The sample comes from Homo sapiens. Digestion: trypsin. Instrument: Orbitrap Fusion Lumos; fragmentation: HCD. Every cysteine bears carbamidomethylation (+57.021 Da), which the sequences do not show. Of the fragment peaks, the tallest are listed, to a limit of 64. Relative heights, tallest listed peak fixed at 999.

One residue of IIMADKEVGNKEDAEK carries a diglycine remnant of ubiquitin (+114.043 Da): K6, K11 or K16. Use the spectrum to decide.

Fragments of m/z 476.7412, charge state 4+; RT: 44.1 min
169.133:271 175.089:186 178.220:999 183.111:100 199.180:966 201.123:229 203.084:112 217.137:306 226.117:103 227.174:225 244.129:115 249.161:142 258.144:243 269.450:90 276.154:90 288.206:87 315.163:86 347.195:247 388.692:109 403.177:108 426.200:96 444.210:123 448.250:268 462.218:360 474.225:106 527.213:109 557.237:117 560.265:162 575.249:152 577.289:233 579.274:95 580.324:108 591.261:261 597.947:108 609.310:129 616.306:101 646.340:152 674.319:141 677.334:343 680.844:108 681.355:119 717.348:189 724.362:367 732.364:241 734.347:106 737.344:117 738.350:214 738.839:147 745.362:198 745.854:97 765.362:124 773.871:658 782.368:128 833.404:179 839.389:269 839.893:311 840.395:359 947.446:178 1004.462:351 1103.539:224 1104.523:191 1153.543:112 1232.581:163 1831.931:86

It is on K11, making the peptide IIMADKEVGNK(gg)EDAEK. Modification at K11 explains y7 at 947.446, y8 at 1004.462 and y9 at 1103.539; modification at K6 does not. For y3 at 347.195, y4 at 462.218 and y5 at 591.261, K11 gives a match and placement on K16 gives none.

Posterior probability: 99%
Fragment annotation: 199.180 a2; 227.174 b2; 258.144 y2-H2O; 276.154 y2; 315.163 internal ADK; 347.195 y3; 444.210 y4-H2O; 462.218 y4; 474.225 y7^2; 591.261 y5; 680.844 y11^2; 738.350 y12^2; 765.362 y13-NH3^2; 773.871 y13^2; 833.404 y6; 839.389 y14^2; 839.893 y14^2 isotope; 840.395 y14^2 2nd isotope; 947.446 y7; 1004.462 y8; 1103.539 y9; 1232.581 y10